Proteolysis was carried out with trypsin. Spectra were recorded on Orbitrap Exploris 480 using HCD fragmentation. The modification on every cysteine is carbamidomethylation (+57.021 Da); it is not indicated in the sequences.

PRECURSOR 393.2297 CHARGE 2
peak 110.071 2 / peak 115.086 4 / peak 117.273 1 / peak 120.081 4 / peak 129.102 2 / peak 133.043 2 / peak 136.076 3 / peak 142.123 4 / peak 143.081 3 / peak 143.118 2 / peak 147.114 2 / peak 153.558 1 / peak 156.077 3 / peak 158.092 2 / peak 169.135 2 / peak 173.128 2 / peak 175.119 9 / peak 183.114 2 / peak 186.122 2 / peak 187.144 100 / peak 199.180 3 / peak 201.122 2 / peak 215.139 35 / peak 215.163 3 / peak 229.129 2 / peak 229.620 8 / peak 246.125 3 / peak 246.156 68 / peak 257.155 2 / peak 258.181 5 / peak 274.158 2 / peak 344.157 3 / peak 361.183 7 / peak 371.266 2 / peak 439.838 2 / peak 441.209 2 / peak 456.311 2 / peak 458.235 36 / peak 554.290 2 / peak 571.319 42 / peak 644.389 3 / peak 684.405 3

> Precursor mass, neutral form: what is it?
784.445 Da, calculated as (m/z − 1.00728) × 2.

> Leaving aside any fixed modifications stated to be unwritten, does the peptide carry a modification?
No modification to report.

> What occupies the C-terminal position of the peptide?
It is arginine (R).

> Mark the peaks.
| m/z | ion |
|---|---|
| 187.144 | a2 |
| 246.156 | y2 |
| 571.319 | y5 |
| 458.235 | y4 |
| 215.139 | b2 |
| 175.119 | y1 |
| 229.620 | y4++ |
| 361.183 | y3 |
| 344.157 | y3-NH3 |
| 684.405 | y6 |
| 441.209 | y4-NH3 |
| 158.092 | y1-NH3 |
| 554.290 | y5-NH3 |
| 229.129 | y2-NH3 |

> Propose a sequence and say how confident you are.
1. TILPDAR 99%